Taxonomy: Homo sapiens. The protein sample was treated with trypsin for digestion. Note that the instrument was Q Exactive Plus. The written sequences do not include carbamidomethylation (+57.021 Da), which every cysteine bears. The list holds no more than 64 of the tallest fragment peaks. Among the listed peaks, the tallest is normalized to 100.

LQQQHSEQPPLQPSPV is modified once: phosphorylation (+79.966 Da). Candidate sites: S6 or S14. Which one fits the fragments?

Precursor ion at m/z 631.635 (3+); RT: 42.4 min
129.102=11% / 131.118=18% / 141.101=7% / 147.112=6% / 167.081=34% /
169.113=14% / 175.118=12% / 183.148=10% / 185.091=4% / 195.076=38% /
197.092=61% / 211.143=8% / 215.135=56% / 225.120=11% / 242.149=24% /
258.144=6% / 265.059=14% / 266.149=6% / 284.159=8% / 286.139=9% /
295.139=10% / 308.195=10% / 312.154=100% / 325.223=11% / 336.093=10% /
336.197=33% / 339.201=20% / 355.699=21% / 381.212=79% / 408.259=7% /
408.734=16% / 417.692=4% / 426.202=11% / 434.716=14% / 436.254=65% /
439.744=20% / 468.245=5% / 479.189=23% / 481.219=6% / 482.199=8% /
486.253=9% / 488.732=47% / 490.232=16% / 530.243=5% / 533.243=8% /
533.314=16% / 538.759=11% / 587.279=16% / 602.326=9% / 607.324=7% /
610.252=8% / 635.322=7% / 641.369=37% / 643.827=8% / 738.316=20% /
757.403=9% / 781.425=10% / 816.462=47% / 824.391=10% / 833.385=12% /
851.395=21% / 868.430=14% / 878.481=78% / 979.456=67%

The modification is assigned to S14: LQQQHSEQPPLQPS(ph)PV. The observation of y4 at 479.189, b7 at 851.395 and b8 at 979.456 is consistent with S14 and inconsistent with S6.

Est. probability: 99%
Peak assignments: 215.135 (y2), 225.120 (b2-NH3), 242.149 (b2), 284.159 (y3-H3PO4), 308.195 (internal-PPL), 339.201 (internal-PLQ), 381.212 (y4-H3PO4), 417.692 (b7-NH3^2+), 426.202 (b7^2+), 436.254 (internal-QPPL), 479.189 (y4), 482.199 (internal-QHSE), 490.232 (b8^2+), 530.243 (b9-NH3^2+), 538.759 (b9^2+), 587.279 (b10^2+), 607.324 (a5), 635.322 (b5), 643.827 (b11^2+), 816.462 (y8-H3PO4), 833.385 (b7-H2O), 851.395 (b7), 979.456 (b8)